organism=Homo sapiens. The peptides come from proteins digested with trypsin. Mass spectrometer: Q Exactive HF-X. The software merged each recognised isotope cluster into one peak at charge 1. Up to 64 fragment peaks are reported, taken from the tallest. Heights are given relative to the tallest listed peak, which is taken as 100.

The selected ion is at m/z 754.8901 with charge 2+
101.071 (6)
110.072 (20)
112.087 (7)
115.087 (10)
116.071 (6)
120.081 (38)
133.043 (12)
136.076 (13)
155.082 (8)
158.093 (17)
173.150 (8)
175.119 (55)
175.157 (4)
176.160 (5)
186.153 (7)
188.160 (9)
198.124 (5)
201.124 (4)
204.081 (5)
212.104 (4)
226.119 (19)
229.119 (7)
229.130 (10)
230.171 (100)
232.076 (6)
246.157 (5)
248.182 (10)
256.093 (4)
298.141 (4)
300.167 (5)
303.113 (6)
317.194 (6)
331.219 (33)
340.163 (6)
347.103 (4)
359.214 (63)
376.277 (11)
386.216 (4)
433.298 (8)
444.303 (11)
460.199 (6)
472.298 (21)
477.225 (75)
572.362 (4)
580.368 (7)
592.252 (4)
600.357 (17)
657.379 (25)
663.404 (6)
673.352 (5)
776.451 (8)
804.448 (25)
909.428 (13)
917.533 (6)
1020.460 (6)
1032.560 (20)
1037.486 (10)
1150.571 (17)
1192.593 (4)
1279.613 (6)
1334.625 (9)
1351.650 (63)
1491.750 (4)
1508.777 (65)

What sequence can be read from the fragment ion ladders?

The precursor m/z of 754.8901 at charge 2+ translates to a neutral mass of 1507.766 Da.

y series from the C-terminal end, starting value H2O + H+ (19.018):
y1 175.119: +156.101 = R
y2 246.157: +71.038 = A
y3 317.194: +71.037 = A
y4 477.225: +160.031 = C(+57.02)
y5 592.252: +115.027 = D
y 909.428: +317.176 = a stretch that the mass alone does not identify
y 1037.486: +128.058 = Q
y 1150.571: +113.085 = L/I
How far from the last y ion to MH+? 358.20 = E with the terminal +229.16

For the b series, read from the N-terminus and start from a proton (1.007):
b1 359.214: +358.207 = E with the terminal +229.16
b2 472.298: +113.084 = L/I
b3 600.357: +128.059 = Q
b4 657.379: +57.022 = G
b5 804.448: +147.069 = F
b6 917.533: +113.085 = L/I
b7 1032.560: +115.027 = D
b8 1192.593: +160.033 = C(+57.02)
MH+ minus water minus the last b ion: 298.17 = a stretch that the mass alone does not identify

The spectrum matches [+229.1629]-EIQGFLDC[+57.0215]AAR, whose calculated mass is 1507.766 Da. These steps cannot tell L from I.

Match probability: 99%
Assignments: 230.171 is tag ion, 477.225 is y4, 1508.777 is p, 359.214 is b1, 175.119 is y1, 120.081 is imm(F), 331.219 is a1, 804.448 is b5, 657.379 is b4, 472.298 is b2, 1032.560 is b7, 1150.571 is y10, 600.357 is b3, 158.093 is y1-NH3, 909.428 is y8, 133.043 is imm(C(cam)), 444.303 is a2, 1037.486 is y9, 229.130 is y2-NH3, 776.451 is a5, 112.087 is imm(R-NH3), 229.119 is int(LD), 232.076 is int(C[+57.0215]A), 460.199 is y4-NH3, 1020.460 is y9-NH3, 101.071 is imm(Q), 917.533 is b6, 303.113 is int(C[+57.0215]AA), 317.194 is y3, 300.167 is y3-NH3, 204.081 is int(C[+57.0215]A-CO), 246.157 is y2, 592.252 is y5, 572.362 is a3, 347.103 is int(DC[+57.0215]A), 201.124 is int(LD-CO), 1192.593 is b8